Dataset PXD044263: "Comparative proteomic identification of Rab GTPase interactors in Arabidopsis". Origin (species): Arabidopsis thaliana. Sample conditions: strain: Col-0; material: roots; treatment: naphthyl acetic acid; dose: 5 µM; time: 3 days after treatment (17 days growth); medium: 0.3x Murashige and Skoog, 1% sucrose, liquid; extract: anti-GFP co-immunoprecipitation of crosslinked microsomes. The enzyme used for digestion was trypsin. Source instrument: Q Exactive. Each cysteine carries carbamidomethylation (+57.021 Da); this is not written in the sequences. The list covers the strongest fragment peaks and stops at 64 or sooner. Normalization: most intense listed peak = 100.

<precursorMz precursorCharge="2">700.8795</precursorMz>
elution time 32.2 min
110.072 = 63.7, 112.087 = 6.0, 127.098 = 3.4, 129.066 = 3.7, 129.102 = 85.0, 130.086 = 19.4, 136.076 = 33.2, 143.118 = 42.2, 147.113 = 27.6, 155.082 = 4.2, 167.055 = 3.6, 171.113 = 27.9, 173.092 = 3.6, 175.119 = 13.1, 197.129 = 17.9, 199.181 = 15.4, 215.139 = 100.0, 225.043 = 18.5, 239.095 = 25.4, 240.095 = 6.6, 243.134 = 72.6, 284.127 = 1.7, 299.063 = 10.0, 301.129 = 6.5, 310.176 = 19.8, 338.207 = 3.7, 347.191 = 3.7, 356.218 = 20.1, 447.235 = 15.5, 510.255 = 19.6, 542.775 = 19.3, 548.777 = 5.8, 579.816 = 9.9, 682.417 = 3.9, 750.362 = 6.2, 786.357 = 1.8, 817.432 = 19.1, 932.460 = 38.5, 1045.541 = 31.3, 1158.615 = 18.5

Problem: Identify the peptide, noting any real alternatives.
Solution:
#1 EILIDNKQHYK: high

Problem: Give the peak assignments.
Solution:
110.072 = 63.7 imm. H, 112.087 = 6.0 ?, 127.098 = 3.4 ?, 129.066 = 3.7 ?, 129.102 = 85.0 y1-H2O, 130.086 = 19.4 y1-NH3, 136.076 = 33.2 imm. Y, 143.118 = 42.2 ?, 147.113 = 27.6 y1, 155.082 = 4.2 ?, 167.055 = 3.6 ?, 171.113 = 27.9 ?, 173.092 = 3.6 ?, 175.119 = 13.1 ?, 197.129 = 17.9 ?, 199.181 = 15.4 ?, 215.139 = 100.0 a2, 225.043 = 18.5 ?, 239.095 = 25.4 ?, 240.095 = 6.6 ?, 243.134 = 72.6 b2, 284.127 = 1.7 ?, 299.063 = 10.0 ?, 301.129 = 6.5 HY internal, 310.176 = 19.8 y2, 338.207 = 3.7 b3-H2O, 347.191 = 3.7 ?, 356.218 = 20.1 b3, 447.235 = 15.5 y3, 510.255 = 19.6 ?, 542.775 = 19.3 ?, 548.777 = 5.8 ?, 579.816 = 9.9 y9²⁺, 682.417 = 3.9 ?, 750.362 = 6.2 ?, 786.357 = 1.8 ?, 817.432 = 19.1 y6, 932.460 = 38.5 y7, 1045.541 = 31.3 y8, 1158.615 = 18.5 y9

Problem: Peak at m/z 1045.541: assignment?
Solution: The peak at m/z 1045.541 belongs to y8, i.e. the last 8 residues (IDNKQHYK), charge 1+.

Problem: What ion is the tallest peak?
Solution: Ion a2 is the peak at m/z 215.139: the first 2 residues (EI), charge 1+, minus CO.

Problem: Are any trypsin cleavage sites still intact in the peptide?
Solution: Missed sites: 1, after K7.